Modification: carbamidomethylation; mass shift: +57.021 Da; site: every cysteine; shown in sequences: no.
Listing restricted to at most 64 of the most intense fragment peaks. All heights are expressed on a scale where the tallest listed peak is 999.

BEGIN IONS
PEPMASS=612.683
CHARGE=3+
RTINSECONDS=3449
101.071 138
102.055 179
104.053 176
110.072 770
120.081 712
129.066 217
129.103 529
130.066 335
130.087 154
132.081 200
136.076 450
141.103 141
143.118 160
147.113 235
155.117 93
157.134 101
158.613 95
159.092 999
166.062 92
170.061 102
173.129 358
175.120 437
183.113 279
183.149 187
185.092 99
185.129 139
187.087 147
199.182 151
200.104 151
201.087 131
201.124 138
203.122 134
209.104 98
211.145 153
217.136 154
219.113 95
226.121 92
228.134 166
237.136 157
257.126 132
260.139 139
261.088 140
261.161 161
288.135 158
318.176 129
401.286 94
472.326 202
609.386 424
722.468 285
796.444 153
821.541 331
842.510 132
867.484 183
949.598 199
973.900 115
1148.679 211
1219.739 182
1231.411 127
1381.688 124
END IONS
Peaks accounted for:
ion	m/z
y1	175.120
y3	401.286
y4	472.326
y5	609.386
y6	722.468
y7	821.541
y8	949.598
y10	1148.679
y11	1219.739
b2	201.124
b2-H2O	183.113
a2	173.129
Imm-Q	101.071
Imm-E	102.055
Imm-H	110.072
Imm-W	159.092
Top candidate: ISTWEAAQQVIHALLR
Est. probability: 99%
Modifications: none
Elemental formula: C83H134N24O23
Explained intensity: 41%
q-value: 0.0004
Precursor neutral mass: 1835.027 Da
Residues the ladder does not order: I1-S2, T3-E5, A7-Q8

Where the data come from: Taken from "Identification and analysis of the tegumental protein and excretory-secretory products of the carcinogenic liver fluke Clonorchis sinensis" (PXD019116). Species listed for the study: Rattus norvegicus and Clonorchis sinensis. Recorded for this sample: time: adult stage. The digest was prepared with trypsin. The mass spectrometer was LTQ Orbitrap Elite.